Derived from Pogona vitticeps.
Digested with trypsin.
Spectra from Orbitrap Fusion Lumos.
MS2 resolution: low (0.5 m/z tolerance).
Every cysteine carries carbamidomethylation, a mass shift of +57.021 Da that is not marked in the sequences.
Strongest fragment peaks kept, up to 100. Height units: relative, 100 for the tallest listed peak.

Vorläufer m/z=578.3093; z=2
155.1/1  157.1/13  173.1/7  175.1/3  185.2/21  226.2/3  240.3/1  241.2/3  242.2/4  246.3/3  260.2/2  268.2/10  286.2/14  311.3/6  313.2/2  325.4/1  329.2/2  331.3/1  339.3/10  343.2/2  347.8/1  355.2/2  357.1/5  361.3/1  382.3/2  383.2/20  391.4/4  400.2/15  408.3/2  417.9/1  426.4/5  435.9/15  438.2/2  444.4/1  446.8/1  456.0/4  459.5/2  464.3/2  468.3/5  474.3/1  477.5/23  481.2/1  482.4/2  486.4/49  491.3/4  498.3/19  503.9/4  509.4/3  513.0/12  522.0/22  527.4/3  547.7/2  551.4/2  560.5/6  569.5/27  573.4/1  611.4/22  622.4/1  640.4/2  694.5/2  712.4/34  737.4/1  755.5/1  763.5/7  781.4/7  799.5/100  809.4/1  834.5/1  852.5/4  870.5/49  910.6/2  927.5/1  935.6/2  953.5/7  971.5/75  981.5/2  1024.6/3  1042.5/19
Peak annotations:
175.1  y1
246.3  y2
383.2  y3
498.3  y4
611.4  y5
712.4  y6
799.5  y7
400.2  y7^2+
870.5  y8
435.9  y8^2+
971.5  y9
486.4  y9^2+
1042.5  y10
522.0  y10^2+
185.2  b2
286.2  b3
981.5  b10
694.5  y6-H2O
781.4  y7-H2O
852.5  y8-H2O
477.5  y9-H2O^2+
1024.6  y10-H2O
513.0  y10-H2O^2+
268.2  b3-H2O
339.3  b4-H2O
426.4  b5-H2O
527.4  b6-H2O
329.2  a4
157.1  a2 or y1-H2O
569.5  prec-H2O^2+
Call: LATASTIDHAR [0.99]
PTMs: none; Chemical formula: C48H82N16O17; Error: -0.3 ppm; Share of listed intensity explained: 83%; Protein: Myelin basic protein (MBP, A0ABM5GB13); Position in protein: 149-159; Stretches of unproven order: none